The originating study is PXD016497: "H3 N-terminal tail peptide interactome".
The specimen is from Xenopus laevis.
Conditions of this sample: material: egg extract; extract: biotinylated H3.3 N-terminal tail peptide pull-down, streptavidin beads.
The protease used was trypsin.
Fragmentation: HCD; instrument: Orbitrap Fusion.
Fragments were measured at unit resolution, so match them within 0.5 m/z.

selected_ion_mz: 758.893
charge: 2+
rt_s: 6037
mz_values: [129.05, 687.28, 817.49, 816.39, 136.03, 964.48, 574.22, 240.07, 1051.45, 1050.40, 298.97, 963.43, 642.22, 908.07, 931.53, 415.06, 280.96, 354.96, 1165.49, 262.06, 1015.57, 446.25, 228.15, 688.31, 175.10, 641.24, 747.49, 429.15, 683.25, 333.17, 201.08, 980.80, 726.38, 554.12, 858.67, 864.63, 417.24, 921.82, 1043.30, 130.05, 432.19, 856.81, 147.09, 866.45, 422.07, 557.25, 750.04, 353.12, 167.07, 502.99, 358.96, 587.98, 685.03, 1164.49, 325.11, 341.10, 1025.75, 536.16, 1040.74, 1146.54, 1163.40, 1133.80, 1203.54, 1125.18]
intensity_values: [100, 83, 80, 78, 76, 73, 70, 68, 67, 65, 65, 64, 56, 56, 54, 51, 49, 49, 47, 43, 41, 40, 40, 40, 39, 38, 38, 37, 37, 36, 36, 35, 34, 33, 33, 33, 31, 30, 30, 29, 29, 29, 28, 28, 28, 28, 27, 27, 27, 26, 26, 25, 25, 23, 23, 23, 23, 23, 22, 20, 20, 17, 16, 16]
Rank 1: [Gln->pyro-Glu]-QQLNSFELQLASR (0.99)
PTMs: cyclisation to pyroglutamate on the N-terminus
Elemental formula: C66H105N19O22
Neutral mass: 1515.771 Da
Residues the ladder does not order: Q1-Q2
Marked peaks: {"y(1)": 175.10, "y(2)": 262.06, "y(3)": 333.17, "y(4)": 446.25, "y(5)": 574.22, "y(6)": 687.28, "y(7)": 816.39, "y(8)": 963.43, "y(9)": 1050.40, "y(10)": 1164.49, "b(2)": 240.07, "b(3)": 353.12, "b(5)": 554.12, "y(5)-17": 557.25, "y(10)-18": 1146.54, "b(5)-18": 536.16, "a(3)": 325.11, "p-18^2": 750.04, "y(6)+i": 688.31}